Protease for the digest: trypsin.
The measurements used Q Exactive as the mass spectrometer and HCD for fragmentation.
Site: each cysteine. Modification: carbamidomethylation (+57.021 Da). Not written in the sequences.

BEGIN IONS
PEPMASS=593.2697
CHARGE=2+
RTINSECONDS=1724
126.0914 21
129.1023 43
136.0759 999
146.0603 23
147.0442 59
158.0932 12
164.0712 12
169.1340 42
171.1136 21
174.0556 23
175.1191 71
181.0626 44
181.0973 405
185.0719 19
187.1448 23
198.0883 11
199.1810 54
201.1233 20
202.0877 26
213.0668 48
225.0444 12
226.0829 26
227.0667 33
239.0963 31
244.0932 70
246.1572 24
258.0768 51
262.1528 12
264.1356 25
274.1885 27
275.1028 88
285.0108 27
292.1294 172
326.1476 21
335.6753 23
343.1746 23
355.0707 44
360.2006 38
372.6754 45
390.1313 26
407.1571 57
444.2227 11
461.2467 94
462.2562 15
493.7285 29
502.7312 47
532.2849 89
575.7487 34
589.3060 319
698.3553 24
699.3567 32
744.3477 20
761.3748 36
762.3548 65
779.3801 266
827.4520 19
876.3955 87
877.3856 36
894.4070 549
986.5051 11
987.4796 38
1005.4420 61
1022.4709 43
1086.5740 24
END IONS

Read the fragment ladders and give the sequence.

Charge 2+ and m/z 593.2697 put the neutral mass of the precursor at 1184.525 Da.

y ladder, starting at 19.018 for water plus a proton, read from the C-terminus:
y1 175.1191: +156.1013 = R
y2 246.1572: +71.0381 = A
y3 360.2006: +114.0434 = N
y4 461.2467: +101.0461 = T
y5 532.2849: +71.0382 = A
y6 589.3060: +57.0211 = G
y7 779.3801: +190.0741 = W(+3.99)
y8 894.4070: +115.0269 = D
y9 1022.4709: +128.0639 = Q
MH+ minus the last y ion: 163.06 = Y

The b series goes from the N-terminus, and its starting value is a proton (1.007):
b2 292.1294: +291.1221 = a gap that fits Q + Y (order open)
b3 407.1571: +115.0277 = D

The peptide in the match is YQDW(kyn)GATNAR, at 1184.521 Da by calculation.

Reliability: 90%
Fragment assignments:
imm(Y) 136.0759
y8 894.4070
y6 589.3060
y7 779.3801
b2 292.1294
y4 461.2467
y5 532.2849
b2-NH3 275.1028
y8-H2O 876.3955
y1 175.1191
QD internal 244.0932
y7-NH3 762.3548
y9-NH3 1005.4420
b3 407.1571
y9-H2O(2+) 502.7312
y9 1022.4709
y3 360.2006
y7-H2O 761.3748
y8-NH3 877.3856
b3-NH3 390.1313
a2 264.1356
y2 246.1572
y3-NH3 343.1746
y1-NH3 158.0932
y4-NH3 444.2227